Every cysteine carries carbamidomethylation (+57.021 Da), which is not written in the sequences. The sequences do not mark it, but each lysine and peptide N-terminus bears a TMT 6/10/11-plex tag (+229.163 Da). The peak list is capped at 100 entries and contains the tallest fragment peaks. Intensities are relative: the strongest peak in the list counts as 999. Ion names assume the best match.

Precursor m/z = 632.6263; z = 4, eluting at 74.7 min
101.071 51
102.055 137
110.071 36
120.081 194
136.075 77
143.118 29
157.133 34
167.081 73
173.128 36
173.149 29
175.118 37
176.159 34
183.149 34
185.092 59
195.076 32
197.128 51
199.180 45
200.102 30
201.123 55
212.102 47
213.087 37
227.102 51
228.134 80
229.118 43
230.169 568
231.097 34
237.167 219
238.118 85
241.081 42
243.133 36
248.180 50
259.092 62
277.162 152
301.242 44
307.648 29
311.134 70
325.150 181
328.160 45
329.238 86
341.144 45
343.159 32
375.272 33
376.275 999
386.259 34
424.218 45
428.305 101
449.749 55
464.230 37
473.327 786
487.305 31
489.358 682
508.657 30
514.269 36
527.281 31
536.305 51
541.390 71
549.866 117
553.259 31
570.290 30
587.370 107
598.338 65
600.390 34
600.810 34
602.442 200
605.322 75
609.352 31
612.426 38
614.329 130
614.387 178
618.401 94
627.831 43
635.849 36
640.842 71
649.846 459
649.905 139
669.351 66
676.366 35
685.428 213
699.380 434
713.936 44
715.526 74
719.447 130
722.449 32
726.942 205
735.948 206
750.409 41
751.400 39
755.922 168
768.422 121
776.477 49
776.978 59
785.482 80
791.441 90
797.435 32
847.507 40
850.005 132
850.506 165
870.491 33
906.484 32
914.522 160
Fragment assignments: 376.275 [y1]; 473.327 [y2]; 237.167 [y2²⁺]; 587.370 [y3]; 329.238 [b1]; 428.305 [b2]; 541.390 [b3]; 612.426 [b4]; 549.866 [b6²⁺]; 614.387 [b7²⁺]; 649.905 [b8²⁺]; 685.428 [b9²⁺]; 735.948 [b10²⁺]; 785.482 [b11²⁺]; 850.005 [b12²⁺]; 914.522 [b13²⁺]; 726.942 [b10-H2O²⁺]; 776.477 [b11-H2O²⁺]; 301.242 [a1]; 102.055 [imm E]; 230.169 [tag ion]; 776.978 [b11-H2O²⁺+i]; 850.506 [b12²⁺+i]
Assignment: VVIAEKEAATVEELNPK (prob. 0.99)
Mass error: -4.6 ppm
Cleavages seen: 15 of 16
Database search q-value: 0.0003
Protein match: Nucleosome assembly protein 1-like 4 (Nap1l4, Q78ZA7)
Species: Mus musculus
Measured neutral mass: 2526.476 Da
Stretches of unproven order: E5-K6

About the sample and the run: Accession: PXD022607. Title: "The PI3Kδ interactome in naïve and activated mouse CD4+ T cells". In terms of species, the sample is from Mus musculus. Experimental condition: material: CD4+ T cell blasts; extract: streptavidin affinity purification; mixed: p110δ-AviTag vs control pull-down, unstimulated vs TCR-stimulated. Protein cleavage by trypsin. Fragment spectra were generated by HCD and measured on Q Exactive Plus.